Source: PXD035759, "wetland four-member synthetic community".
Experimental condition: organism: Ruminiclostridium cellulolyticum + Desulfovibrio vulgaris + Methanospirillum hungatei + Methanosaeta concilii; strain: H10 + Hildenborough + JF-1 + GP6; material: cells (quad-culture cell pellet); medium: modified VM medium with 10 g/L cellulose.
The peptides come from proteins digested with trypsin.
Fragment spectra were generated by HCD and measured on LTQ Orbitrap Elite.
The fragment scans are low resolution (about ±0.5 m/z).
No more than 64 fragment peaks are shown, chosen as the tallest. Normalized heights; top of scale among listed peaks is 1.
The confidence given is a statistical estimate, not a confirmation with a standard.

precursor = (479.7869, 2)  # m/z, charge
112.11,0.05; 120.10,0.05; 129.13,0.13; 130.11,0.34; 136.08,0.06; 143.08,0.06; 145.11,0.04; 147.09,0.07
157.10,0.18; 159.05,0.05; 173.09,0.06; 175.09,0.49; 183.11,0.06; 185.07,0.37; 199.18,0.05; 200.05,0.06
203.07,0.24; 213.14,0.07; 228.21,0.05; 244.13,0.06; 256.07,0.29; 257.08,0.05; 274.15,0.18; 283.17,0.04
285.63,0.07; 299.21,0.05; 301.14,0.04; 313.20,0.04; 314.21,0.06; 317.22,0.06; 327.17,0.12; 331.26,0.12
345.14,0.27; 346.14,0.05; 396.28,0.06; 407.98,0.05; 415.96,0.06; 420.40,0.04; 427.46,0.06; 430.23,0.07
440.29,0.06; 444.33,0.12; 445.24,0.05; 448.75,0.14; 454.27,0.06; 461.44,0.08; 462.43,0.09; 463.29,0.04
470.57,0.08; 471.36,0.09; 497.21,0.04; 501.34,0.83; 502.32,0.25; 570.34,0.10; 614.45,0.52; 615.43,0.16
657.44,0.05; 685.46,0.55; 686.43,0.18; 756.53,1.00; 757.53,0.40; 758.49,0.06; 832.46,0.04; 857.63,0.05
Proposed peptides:
1) TTAAIGLGVR, probability 99%
Chemical formula: C41H75N13O13 | Calculated monoisotopic mass: 957.5607 Da | Explained intensity: 72% | Backbone bonds with an ion: 7 of 9
Interpreted peaks:
  331.26 y3 +GVR
  444.33 y4 +L
  501.34 y5 +G
  614.45 y6 +I
  685.46 y7 +A
  756.53 y8 +A
  857.63 y9 +T
  203.07 b2 +TT
  345.14 b4 +AA
  157.10 y1-H2O
  313.20 y3-H2O
  314.21 y3-NH3
  185.07 b2-H2O
  256.07 b3-H2O
  327.17 b4-H2O
  440.29 b5-H2O
  497.21 b6-H2O
  317.22 a4
  657.44 a8
  175.09 y1 or a2
  274.15 b3 or y2
  470.57 parent-H2O++
  502.32 y5 isotope
  615.43 y6 isotope
  686.43 y7 isotope
  757.53 y8 isotope